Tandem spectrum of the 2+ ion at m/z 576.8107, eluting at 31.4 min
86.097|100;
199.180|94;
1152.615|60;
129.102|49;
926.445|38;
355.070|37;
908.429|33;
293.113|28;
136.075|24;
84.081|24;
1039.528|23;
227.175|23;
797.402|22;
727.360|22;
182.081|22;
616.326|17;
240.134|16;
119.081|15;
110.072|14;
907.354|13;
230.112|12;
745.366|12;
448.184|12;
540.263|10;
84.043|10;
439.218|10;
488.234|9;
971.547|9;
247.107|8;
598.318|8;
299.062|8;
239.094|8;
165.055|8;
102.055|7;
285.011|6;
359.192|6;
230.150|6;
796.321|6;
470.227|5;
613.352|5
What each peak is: 182.081 = y1 | 439.218 = y3 | 540.263 = y4 | 797.402 = y6 | 926.445 = y7 | 1039.528 = y8 | 227.175 = b2 | 613.352 = b5 | 971.547 = b8 | 293.113 = y2-18 | 908.429 = y7-18 | 199.180 = a2 | 1152.615 = prec | 230.150 = internal TK | 359.192 = internal KET | 488.234 = internal EKET | 84.043 = imm. E-18 | 84.081 = imm. K-17 | 86.097 = imm. L/I | 102.055 = imm. E | 136.075 = imm. Y
Peptide matches:
- IIEKETKEY, probability 99%
PTMs: none | Error: -0.5 ppm | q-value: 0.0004 | Protein: Lanosterol 14-alpha demethylase (CYP51A1, Q16850) | Location: 180-188 | Protein's organism: Homo sapiens | Precursor neutral mass: 1151.607 Da | Residues the ladder does not order: K4-E5, K7-E8

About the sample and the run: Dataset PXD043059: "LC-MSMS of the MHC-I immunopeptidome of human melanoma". The sample originates from Homo sapiens. The sample: extract: MHC class I immunoprecipitated peptides. The samples were not digested with a protease. Instrument = orbitrap.